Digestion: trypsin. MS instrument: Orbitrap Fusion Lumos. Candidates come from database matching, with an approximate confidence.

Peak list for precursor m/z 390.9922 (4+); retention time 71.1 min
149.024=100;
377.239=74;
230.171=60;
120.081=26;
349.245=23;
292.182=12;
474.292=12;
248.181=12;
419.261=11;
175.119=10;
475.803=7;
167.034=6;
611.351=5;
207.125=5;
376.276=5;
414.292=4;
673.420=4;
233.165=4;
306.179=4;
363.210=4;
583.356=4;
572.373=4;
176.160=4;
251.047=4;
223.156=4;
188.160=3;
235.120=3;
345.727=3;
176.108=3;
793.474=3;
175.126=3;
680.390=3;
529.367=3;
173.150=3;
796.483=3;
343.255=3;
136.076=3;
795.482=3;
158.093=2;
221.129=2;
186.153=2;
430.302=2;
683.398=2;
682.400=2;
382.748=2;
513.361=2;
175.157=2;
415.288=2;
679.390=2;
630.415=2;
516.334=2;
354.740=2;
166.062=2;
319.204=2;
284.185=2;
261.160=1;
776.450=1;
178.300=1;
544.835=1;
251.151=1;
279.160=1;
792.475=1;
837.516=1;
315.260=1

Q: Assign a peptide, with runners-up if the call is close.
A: (tmt)-FPHLFTGK(tmt)R
Conf.: 99%
Could also be: none found

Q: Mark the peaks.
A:
mz,ion
377.239,b1
230.171,intact tag
120.081,imm F
349.245,a1
474.292,b2
419.261,y5++
175.119,y1
475.803,y6++
611.351,b3
673.420,y4-NH3
306.179,b3++
583.356,a3
572.373,y3-NH3
345.727,y4++
158.093,y1-NH3
516.334,internal TGK(tmt)
837.516,y5

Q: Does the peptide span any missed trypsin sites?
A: The enzyme failed to cut after K8, giving a count of 1.